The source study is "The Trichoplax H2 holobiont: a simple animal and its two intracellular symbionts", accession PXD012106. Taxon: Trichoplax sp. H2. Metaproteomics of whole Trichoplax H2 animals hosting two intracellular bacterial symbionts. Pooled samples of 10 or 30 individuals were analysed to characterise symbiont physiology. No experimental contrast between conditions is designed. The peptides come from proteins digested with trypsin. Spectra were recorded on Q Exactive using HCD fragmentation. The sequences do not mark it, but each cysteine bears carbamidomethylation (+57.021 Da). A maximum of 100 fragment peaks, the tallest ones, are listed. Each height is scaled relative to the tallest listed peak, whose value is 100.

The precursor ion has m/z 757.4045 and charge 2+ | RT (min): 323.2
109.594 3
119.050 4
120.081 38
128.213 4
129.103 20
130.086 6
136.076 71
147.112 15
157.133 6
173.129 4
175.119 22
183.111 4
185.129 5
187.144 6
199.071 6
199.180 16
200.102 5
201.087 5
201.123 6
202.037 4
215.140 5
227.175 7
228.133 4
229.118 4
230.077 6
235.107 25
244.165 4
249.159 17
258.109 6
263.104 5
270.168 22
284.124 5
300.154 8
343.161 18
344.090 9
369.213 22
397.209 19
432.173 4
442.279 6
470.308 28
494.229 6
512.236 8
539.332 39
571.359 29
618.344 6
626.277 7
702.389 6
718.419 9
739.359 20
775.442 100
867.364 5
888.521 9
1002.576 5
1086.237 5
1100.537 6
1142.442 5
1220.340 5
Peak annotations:
mz,ion
175.12,y1+
470.31,y4+
571.36,y5+
718.42,y6+
775.44,y7+
888.52,y8+
1002.58,y9+
284.12,b3+
397.21,b4+
512.24,b5+
626.28,b6+
739.36,b7+
494.23,b5-H2O+
369.21,a4+
157.13,int(AL-CO)
185.13,int(AL)
201.12,int(LD-CO)
228.13,int(NI)
229.12,int(LD)
230.08,int(DN)
300.15,int(ALD)
343.16,int(LDN)
120.08,imm(F)
Peptide call: [Gln->pyro-Glu]-QTALDNIGFTPVVR
Confidence in the match: 0.99
Other possibilities: none
PTMs: cyclisation to pyroglutamate on the N-terminus; Formula: C68H108N18O21; Theoretical neutral mass: 1512.7936 Da; Precursor error: +0.5 ppm; Share of listed intensity explained: 52%; Bonds covered: 9 of 13; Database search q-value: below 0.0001; From protein: Cystathionine beta-synthase (TRIADDRAFT_30632, B3S7J1); Residues: 47-60